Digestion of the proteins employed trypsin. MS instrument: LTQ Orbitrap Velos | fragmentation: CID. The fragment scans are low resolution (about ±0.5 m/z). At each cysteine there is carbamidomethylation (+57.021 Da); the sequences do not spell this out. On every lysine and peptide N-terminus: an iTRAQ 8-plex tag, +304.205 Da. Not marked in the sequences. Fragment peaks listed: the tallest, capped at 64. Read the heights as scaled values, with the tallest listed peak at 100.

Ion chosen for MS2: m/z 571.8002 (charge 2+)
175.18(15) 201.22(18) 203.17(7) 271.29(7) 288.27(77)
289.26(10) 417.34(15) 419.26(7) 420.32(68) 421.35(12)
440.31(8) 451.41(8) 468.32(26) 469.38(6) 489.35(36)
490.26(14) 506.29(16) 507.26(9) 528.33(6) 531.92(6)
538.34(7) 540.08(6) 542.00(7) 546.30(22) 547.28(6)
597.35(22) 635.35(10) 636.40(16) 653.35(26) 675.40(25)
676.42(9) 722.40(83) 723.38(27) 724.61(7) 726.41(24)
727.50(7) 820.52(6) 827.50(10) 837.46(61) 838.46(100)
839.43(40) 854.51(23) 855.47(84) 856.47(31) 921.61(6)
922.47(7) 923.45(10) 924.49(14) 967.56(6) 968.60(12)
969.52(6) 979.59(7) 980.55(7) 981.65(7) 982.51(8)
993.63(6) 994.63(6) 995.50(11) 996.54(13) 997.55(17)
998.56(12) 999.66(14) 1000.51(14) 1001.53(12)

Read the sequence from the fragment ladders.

The uncharged mass of the precursor at m/z 571.8002 (2+) is 1141.586 Da.

In the y series, reading runs from the C-terminus and begins at water plus a proton (19.018):
y1 175.18: +156.16 = R
y2 288.27: +113.09 = L/I
y ion 636.40: +348.13 = residues left unassigned
y ion 723.38: +86.98 = S
From the end of the y ladder to the whole peptide (MH+): 419.21 = D with the terminal +304.21

b ladder as read from the N-terminus, with a proton (1.007) as the base:
b1 420.32: +419.31 = D with the terminal +304.21
b ion 855.47: +435.15 = residues left unassigned
b ion 968.60: +113.13 = L/I
From the final b ion to the full peptide (MH+, water subtracted): 155.98 = R

Reading, N- to C-terminus: DS(348.13 Da)LR (unresolved stretches are given as masses). L stands for leucine or isoleucine, which have the same mass.

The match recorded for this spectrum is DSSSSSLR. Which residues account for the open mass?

SSSS weighs 348.128, for the gap of 348.13.
Calculated mass 1141.588 Da; observed 1141.586 Da.

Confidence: good
Ions assigned:
mz,ion
175.18,y1
271.29,y2-NH3
288.27,y2
420.32,b1
421.35,b1 isotope
489.35,b2-H2O
490.26,b2-H2O isotope
636.40,y6
653.35,a4
723.38,y7
827.50,a6
837.46,b6-H2O
855.47,b6
856.47,b6 isotope
968.60,b7
969.52,b7 isotope